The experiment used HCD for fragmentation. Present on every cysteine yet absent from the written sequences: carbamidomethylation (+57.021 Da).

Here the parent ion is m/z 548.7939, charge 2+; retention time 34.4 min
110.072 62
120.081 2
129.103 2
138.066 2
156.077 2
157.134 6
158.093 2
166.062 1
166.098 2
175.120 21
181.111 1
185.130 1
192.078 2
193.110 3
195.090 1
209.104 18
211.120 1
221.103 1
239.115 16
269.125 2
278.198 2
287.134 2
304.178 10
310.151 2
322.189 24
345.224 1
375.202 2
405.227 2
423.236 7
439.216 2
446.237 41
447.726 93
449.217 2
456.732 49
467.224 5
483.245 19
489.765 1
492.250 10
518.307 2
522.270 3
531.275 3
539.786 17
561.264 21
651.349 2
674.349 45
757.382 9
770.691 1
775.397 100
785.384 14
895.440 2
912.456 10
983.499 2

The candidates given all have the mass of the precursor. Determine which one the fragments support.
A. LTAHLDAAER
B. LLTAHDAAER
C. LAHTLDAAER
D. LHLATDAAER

C
b and y ion matches: 9 for A, 7 for B, 14 for C and 7 for D.

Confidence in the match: 99%
Fragment annotation:
- y1 +R, 175.120
- y3 +AE, 375.202
- y4 +A, 446.237
- y5 +D, 561.264
- y6 +L, 674.349
- y7 +T, 775.397
- y8 +H, 912.456
- y8 2+, 456.732
- y9 +A, 983.499
- y9 2+, 492.250
- b2 +LA, 185.130
- b3 +H, 322.189
- b4 +T, 423.236
- b6 +LD, 651.349
- y1-NH3, 158.093
- y2-NH3, 287.134
- y7-H2O, 757.382
- y8-H2O 2+, 447.726
- y9-H2O 2+, 483.245
- b3-H2O, 304.178
- b4-H2O, 405.227
- b5-H2O, 518.307
- a2, 157.134
- precursor-H2O 2+, 539.786
- internal AH-CO, 181.111
- internal AH, 209.104
- internal HT-CO, 211.120
- internal HT-H2O, 221.103
- internal HT, 239.115
- internal AHT, 310.151
- internal HTLD, 467.224
- imm H, 110.072